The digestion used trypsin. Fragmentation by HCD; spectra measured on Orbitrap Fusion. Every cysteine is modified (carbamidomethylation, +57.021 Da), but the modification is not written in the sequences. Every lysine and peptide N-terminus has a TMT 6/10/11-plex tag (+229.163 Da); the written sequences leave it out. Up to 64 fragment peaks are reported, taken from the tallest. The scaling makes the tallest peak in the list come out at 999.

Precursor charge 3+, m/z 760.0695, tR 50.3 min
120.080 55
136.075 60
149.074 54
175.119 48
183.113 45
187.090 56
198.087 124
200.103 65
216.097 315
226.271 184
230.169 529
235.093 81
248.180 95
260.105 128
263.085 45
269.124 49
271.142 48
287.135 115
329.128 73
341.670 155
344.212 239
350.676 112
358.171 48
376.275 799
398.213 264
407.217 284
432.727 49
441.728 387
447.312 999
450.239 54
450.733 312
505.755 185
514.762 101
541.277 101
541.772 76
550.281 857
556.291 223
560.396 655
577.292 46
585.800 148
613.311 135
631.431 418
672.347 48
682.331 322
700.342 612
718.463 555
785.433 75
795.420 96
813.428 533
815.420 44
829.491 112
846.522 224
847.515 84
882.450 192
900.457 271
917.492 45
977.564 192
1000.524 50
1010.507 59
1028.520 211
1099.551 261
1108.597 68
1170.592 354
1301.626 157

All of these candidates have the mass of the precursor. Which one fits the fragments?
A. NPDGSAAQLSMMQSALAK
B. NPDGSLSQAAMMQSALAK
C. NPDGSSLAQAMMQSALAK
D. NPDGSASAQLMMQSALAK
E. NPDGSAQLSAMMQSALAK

Selected: B, NPDGSLSQAAMMQSALAK. Compare the matched b and y ions: 14 for A, 18 for B, 16 for C, 14 for D and 15 for E.

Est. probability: 99%
Fragment assignments: 376.28 [y1] | 447.31 [y2] | 560.40 [y3] | 631.43 [y4] | 718.46 [y5] | 846.52 [y6] | 977.56 [y7] | 1108.60 [y8] | 344.21 [b1] | 556.29 [b3] | 613.31 [b4] | 700.34 [b5] | 813.43 [b6] | 900.46 [b7] | 1028.52 [b8] | 1099.55 [b9] | 1170.59 [b10] | 1301.63 [b11] | 829.49 [y6-NH3] | 682.33 [b5-H2O] | 795.42 [b6-H2O] | 882.45 [b7-H2O] | 1010.51 [b8-H2O] | 672.35 [a5] | 785.43 [a6] | 1000.52 [a8] | 198.09 [int. SQ-H2O] | 200.10 [int. QA] | 216.10 [int. SQ] | 235.09 [int. MM-CO] | 260.11 [int. MQ] | 263.09 [int. MM] | 269.12 [int. SQA-H2O] | 271.14 [int. QAA] | 287.14 [int. SQA] | 358.17 [int. SQAA] | 230.17 [cleaved tag]